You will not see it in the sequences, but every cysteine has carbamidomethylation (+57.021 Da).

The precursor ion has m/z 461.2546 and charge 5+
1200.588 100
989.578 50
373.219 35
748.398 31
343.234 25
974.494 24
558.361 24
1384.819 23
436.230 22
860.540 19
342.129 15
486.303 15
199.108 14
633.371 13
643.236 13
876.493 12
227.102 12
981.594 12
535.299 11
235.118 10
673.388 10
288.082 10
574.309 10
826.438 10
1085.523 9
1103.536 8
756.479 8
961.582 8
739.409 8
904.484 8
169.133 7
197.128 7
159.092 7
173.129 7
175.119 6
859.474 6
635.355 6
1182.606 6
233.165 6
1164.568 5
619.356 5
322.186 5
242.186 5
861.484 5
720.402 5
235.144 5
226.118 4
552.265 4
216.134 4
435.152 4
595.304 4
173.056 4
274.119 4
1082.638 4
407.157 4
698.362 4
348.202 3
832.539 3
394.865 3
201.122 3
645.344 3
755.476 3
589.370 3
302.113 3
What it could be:
1. LKPHLLSAEIPEDWDSKPVK - confident, 99%
Chemical formula: C106H168N26O31
Theoretical neutral mass: 2301.2369 Da
Error: -0.1 ppm
Bonds covered: 10 of 19
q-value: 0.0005
Observed mass: 2301.237 Da
Annotated peaks:
1200.588 100 "y10"
989.578 50 "b9"
373.219 35 "unassigned"
748.398 31 "unassigned"
343.234 25 "y3"
974.494 24 "y8"
558.361 24 "y5"
1384.819 23 "unassigned"
436.230 22 "unassigned"
860.540 19 "b8"
342.129 15 "PED internal"
486.303 15 "unassigned"
199.108 14 "PE-CO internal"
633.371 13 "unassigned"
643.236 13 "PEDWD internal"
876.493 12 "unassigned"
227.102 12 "PE internal"
981.594 12 "unassigned"
535.299 11 "unassigned"
235.118 10 "PH internal"
673.388 10 "y6"
288.082 10 "unassigned"
574.309 10 "unassigned"
826.438 10 "unassigned"
1085.523 9 "y9-H2O"
1103.536 8 "y9"
756.479 8 "unassigned"
961.582 8 "a9"
739.409 8 "unassigned"
904.484 8 "unassigned"
169.133 7 "PV-CO internal"
197.128 7 "PV internal"
159.092 7 "W immonium"
173.129 7 "LS-CO internal"
175.119 6 "unassigned"
859.474 6 "y7"
635.355 6 "unassigned"
1182.606 6 "unassigned"
233.165 6 "unassigned"
1164.568 5 "unassigned"
619.356 5 "PHLLSA internal"
322.186 5 "unassigned"
242.186 5 "b2"
861.484 5 "unassigned"
720.402 5 "unassigned"
235.144 5 "unassigned"
226.118 4 "unassigned"
552.265 4 "unassigned"
216.134 4 "SK internal"
435.152 4 "unassigned"
595.304 4 "unassigned"
173.056 4 "unassigned"
274.119 4 "DW-CO internal"
1082.638 4 "unassigned"
407.157 4 "unassigned"
698.362 4 "unassigned"
348.202 3 "PHL internal"
832.539 3 "a8"
394.865 3 "unassigned"
201.122 3 "LS internal"
645.344 3 "unassigned"
755.476 3 "unassigned"
589.370 3 "unassigned"
302.113 3 "DW internal"

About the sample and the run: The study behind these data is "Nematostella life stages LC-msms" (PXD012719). This one is from Nematostella vectensis. The protease here was trypsin. Spectrometer: Q Exactive. Fragment peaks have been charge-reduced to 1+ wherever their charge could be determined.